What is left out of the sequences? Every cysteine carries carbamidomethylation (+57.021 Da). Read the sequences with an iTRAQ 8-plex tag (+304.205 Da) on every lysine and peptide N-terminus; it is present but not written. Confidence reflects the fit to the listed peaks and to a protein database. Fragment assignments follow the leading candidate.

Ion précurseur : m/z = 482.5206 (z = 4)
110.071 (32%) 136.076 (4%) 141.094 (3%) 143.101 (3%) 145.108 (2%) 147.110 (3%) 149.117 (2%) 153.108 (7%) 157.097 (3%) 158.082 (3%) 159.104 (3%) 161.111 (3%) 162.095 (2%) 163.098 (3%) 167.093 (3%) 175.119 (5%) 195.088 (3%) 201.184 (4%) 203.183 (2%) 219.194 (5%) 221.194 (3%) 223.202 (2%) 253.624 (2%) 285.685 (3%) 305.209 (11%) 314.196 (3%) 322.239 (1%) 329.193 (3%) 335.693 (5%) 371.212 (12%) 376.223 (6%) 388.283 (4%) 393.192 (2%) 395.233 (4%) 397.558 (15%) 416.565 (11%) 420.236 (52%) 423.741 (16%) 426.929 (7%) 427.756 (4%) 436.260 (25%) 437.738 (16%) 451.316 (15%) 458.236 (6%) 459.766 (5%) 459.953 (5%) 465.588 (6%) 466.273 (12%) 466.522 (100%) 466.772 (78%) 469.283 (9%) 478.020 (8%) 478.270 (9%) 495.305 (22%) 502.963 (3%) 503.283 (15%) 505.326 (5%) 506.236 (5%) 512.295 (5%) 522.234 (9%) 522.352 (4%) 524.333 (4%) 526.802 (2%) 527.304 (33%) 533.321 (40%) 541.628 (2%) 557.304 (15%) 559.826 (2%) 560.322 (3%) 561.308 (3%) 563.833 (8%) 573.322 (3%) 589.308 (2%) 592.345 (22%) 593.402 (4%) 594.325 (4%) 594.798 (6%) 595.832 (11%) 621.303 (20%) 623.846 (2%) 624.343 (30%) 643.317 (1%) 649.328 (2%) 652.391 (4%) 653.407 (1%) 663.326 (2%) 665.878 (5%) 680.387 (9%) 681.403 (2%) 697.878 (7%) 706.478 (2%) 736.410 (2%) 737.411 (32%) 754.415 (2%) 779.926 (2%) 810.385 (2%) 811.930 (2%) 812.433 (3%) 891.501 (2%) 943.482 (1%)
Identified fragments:
* 175.12 = y1 +R
* 393.19 = y3 +M[+15.9949]A
* 522.23 = y4 +E
* 621.30 = y5 +V
* 527.30 = y6(2+) +K
* 595.83 = y7(2+) +H
* 397.56 = y7(3+)
* 624.34 = y8(2+) +G
* 416.57 = y8(3+)
* 697.88 = y9(2+) +F
* 465.59 = y9(3+)
* 754.42 = y10(2+) +L
* 503.28 = y10(3+)
* 420.24 = b1 +D
* 533.32 = b2 +L
* 680.39 = b3 +F
* 737.41 = b4 +G
* 437.74 = b5(2+) +H
* 436.26 = b6(3+) +K
* 469.28 = b7(3+) +V
* 512.30 = b8(3+) +E
* 561.31 = b9(3+) +M[+15.9949]
* 329.19 = y3-64
* 458.24 = y4-64
* 557.30 = y5-64
* 495.31 = y6-64(2+)
* 563.83 = y7-64(2+)
* 592.35 = y8-64(2+)
* 665.88 = y9-64(2+)
* 505.33 = a2
* 652.39 = a3
* 466.52 = precursor-64(4+)
* 478.02 = precursor-18(4+)
* 478.27 = precursor-17(4+)
* 167.09 = internal GH-28
* 195.09 = internal GH
* 110.07 = immonium H
* 305.21 = intact tag
* 466.77 = precursor-64(4+) 13C
Shortlist:
1. DLFGHKVEM[+15.9949]AR (99%)
PTMs: oxidation on M9; Molecular formula: C71[13C]14H139N23[15N]2O23S; Error: -3.8 ppm; Share of listed intensity explained: 75%; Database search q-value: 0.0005; Source protein: phenylalanine--tRNA ligase (PTTT1_LOCUS27615, A0A8J9S8V4); Taxon: Phaeodactylum tricornutum; Precursor neutral mass: 1926.053 Da; Residues the ladder does not order: none

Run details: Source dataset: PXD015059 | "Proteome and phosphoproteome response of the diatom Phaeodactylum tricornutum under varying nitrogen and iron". The sample was prepared from Phaeodactylum tricornutum. Sample conditions: material: cells. The proteins had been digested by trypsin. Instrument = LTQ Orbitrap Velos.